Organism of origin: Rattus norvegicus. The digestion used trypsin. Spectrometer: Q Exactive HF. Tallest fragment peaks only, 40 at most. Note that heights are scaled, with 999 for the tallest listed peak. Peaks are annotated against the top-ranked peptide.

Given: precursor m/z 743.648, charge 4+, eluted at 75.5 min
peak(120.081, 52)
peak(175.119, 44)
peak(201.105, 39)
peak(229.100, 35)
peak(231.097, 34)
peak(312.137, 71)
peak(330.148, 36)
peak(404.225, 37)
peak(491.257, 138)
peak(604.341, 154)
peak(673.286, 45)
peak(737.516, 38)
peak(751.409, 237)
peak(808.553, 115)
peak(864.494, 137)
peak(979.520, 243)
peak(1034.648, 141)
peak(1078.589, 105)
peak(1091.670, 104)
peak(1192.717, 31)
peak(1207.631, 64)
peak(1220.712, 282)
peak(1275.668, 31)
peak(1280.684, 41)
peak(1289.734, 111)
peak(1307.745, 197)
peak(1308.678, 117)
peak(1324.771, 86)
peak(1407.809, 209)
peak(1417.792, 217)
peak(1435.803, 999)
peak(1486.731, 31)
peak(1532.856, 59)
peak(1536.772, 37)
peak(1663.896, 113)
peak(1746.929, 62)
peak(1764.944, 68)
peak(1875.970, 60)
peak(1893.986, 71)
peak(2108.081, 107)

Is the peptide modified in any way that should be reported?
Yes, it bears a TMTpro tag on the N-terminus and a TMTpro tag on K1.

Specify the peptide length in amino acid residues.
21 amino acid residues.

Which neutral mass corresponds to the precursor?
Take the m/z, subtract 1.00728, multiply what remains by 4, and you get 2970.563 Da.

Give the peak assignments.
175.119 -> y1+ +R | 404.225 -> y3+ +TQ | 491.257 -> y4+ +S | 604.341 -> y5+ +I | 751.409 -> y6+ +F | 864.494 -> y7+ +L | 979.520 -> y8+ +D | 1078.589 -> y9+ +V | 1207.631 -> y10+ +E | 1308.678 -> y11+ +T | 1536.772 -> y13+ +PM | 737.516 -> b1+ +(tmtpro)-K(tmtpro) | 808.553 -> b2+ +A | 1034.648 -> b4+ +PE | 1091.670 -> b5+ +G | 1220.712 -> b6+ +E | 1307.745 -> b7+ +S | 1435.803 -> b8+ +Q | 1532.856 -> b9+ +P | 1663.896 -> b10+ +M | 1764.944 -> b11+ +T | 1893.986 -> b12+ +E | 2108.081 -> b14+ +VD | 1289.734 -> b7-H2O+ | 1417.792 -> b8-H2O+ | 1746.929 -> b11-H2O+ | 1875.970 -> b12-H2O+ | 1275.668 -> b18-H2O++ | 1192.717 -> a6+ | 1407.809 -> a8+ | 201.105 -> internal PM-CO | 229.100 -> internal PM | 231.097 -> internal TE | 312.137 -> internal PMT-H2O | 330.148 -> internal PMT | 673.286 -> internal PMTEVD | 120.081 -> F immonium

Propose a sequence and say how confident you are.
- (tmtpro)-K(tmtpro)APEGESQPMTEVDLFISTQR [99%]